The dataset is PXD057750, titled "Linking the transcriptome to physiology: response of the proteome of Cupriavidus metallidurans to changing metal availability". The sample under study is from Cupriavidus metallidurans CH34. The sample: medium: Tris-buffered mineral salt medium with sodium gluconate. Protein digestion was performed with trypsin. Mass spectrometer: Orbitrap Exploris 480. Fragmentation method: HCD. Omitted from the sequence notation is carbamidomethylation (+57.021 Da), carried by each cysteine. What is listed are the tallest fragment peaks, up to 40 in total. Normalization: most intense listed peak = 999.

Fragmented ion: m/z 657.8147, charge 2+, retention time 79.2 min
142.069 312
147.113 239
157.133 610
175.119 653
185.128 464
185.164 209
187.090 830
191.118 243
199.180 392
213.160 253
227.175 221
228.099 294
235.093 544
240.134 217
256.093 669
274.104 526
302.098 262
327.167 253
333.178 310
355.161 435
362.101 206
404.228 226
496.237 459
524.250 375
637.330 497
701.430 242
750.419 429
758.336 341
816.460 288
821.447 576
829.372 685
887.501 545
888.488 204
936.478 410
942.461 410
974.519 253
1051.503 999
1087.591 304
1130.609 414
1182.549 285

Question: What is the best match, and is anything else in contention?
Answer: DGTVLAFDYGEK 0.99

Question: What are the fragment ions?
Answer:
y1+	147.113
b3-H2O+	256.093
b3+	274.104
y3+	333.178
b4-H2O+	355.161
y4+	496.237
y6+	758.336
y7+	829.372
y8+	942.461

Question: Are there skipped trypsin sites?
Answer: None.

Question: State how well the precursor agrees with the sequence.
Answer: The theoretical m/z is 657.8142, which gives an error of +0.7 ppm.

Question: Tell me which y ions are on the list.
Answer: y1, y3, y4, y6, y7 and y8.